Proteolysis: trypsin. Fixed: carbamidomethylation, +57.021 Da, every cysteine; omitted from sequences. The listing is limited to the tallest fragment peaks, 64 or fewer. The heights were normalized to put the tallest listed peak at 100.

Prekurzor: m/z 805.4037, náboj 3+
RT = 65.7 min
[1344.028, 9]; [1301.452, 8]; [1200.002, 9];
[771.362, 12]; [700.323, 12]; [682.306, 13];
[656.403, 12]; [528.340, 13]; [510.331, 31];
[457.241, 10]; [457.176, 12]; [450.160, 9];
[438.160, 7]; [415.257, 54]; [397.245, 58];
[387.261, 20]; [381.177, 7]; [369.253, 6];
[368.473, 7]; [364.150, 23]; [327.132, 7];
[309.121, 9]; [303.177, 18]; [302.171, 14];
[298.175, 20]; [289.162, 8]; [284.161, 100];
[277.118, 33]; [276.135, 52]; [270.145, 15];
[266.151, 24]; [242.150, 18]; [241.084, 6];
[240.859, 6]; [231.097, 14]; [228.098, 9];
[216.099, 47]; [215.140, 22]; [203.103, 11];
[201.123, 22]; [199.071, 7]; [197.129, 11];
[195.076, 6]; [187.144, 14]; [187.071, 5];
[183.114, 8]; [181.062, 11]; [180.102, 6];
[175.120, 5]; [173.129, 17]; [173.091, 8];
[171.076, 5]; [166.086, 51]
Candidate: VTTIIQGGTSSVTALTGSTEESQF, probability 90%
Modifications: none; Molecular formula: C102H168N26O41; Monoisotopic mass: 2413.1860 Da; Precursor error: +1.3 ppm; Intensity explained: 70%; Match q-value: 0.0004; Neutral mass: 2413.189 Da
Annotation: 284.161 b3-18, 397.245 b4-18, 415.257 b4, 276.135 y2-18, 166.086 y1, 216.099 int SQ, 277.118 y2-17, 510.331 b5-18, 364.150 y3-17, 215.140 int TI, 201.123 b2, 387.261 a4, 242.150 int IQ, 173.129 a2, 302.171 b3, 231.097 int TE, 187.144 int TI-28, 528.340 b5, 656.403 b6, 197.129 int TI-18, 203.103 int TT, 183.114 b2-18, 173.091 int TA, 381.177 y3